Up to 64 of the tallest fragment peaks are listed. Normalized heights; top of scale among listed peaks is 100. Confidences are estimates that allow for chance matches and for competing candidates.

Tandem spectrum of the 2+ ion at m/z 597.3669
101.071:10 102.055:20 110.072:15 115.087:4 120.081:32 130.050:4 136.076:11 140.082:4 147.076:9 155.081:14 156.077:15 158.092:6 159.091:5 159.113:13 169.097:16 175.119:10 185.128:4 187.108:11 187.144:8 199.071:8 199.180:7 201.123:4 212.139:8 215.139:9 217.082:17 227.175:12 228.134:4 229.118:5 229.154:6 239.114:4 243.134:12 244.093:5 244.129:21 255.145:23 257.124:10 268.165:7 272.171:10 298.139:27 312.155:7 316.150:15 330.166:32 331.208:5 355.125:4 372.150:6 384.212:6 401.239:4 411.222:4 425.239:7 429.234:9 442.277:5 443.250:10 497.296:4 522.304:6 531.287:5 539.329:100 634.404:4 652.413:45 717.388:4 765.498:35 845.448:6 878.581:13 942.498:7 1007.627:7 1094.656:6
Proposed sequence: VSELLLPGLPR, 99%
Molecular formula: C55H96N14O15
Monoisotopic mass: 1192.7180 Da
Explained intensity: 68%
Source protein: Putative OxPP cycle protein OpcA (opcA, Q54709)
Taxon: Synechococcus elongatus
Termini: one end was not made by the enzyme
Residues whose order the peaks leave open: G8-L9
Ions assigned:
- immonium E, 102.055
- PG internal, 155.081
- y1-NH3, 158.092
- a2, 159.113
- b2-H2O, 169.097
- y1, 175.119
- b2, 187.108
- SE-H2O internal, 199.071
- LL-CO internal, 199.180
- EL-CO internal, 215.139
- SE internal, 217.082
- LL internal, 227.175
- EL internal, 243.134
- y2-NH3, 255.145
- LPG internal, 268.165
- y2, 272.171
- b3-H2O, 298.139
- SEL-H2O internal, 312.155
- b3, 316.150
- SEL internal, 330.166
- a4, 401.239
- b4-H2O, 411.222
- b4, 429.234
- y4, 442.277
- SELL internal, 443.250
- y5-NH3, 522.304
- y5, 539.329
- y6, 652.413
- y7, 765.498
- y8, 878.581
- y9, 1007.627
- y10, 1094.656

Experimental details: Species: Synechococcus elongatus PCC 7942 = FACHB-805. Sample conditions: strain: PCC 7942; material: isolated thylakoid membranes; genotype: wild type; medium: BG11; treatment: growth light (40 µmol photons m-2 s-1); time: 14 days. Protease for the digest: trypsin. The instrument was Q Exactive.